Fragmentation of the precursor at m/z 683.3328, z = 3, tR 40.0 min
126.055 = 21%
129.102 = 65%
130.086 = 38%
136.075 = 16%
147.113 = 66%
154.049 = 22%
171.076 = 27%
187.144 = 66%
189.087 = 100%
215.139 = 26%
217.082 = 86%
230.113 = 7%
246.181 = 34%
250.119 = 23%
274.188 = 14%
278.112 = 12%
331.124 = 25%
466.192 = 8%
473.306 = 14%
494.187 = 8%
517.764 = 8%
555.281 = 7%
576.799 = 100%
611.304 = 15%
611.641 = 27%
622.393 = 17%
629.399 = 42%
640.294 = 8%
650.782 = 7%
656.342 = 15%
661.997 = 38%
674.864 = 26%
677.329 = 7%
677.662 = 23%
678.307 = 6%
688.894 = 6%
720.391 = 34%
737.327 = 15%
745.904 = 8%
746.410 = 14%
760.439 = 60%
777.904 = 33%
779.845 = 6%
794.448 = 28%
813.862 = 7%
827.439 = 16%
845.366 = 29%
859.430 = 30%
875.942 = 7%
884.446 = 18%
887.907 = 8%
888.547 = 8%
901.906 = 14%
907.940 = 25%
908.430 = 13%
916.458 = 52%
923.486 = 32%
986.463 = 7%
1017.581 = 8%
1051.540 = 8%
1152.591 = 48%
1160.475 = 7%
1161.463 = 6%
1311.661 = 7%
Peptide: SENYDKFM(ox)EKMGVNIVK
P(correct): 0.99
Other contenders: nothing close
Modified residues: oxidation on M8
Theoretical neutral mass: 2046.9754 Da
Precursor mass error: +0.5 ppm
Bonds covered: 12 of 16
From protein: Fatty acid-binding protein, intestinal (FABP2, P12104)
Location: 12-28
Protein's organism: Homo sapiens
Neutral mass: 2046.977 Da
Residues the ladder does not order: S1-E2, F7-M8, E9-K10, G12-V13
Assigned peaks: a2 = 189.087, b2 = 217.082, y1 = 147.113, y1-H2O = 129.102, y7 = 760.439, y15 2+ = 916.458, y6 = 629.399, y1-NH3 = 130.086, precursor-CH4SO 3+ = 661.997, y12 2+ = 720.391, y2 = 246.181, y13 2+ = 777.904, y14 2+ = 859.430, b14 2+ = 845.366, y15 3+ M+1 = 611.641, b3 = 331.124, y15-NH3 2+ = 907.940, precursor-NH3 3+ = 677.662, int NY-CO = 250.119, y14-CH4SO 2+ = 827.439, imm Y = 136.075, y15 3+ = 611.304, y11 2+ = 656.342, y4 = 473.306, b15 2+ = 901.906, int NY = 278.112, y9 = 1017.581, a4 = 466.192, b4 = 494.187, y13-CH4SO 2+ = 745.904, precursor-H2O 3+ = 677.329

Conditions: The origin of the sample is Homo sapiens. Peptides were generated by digestion with trypsin. Fragmented by HCD.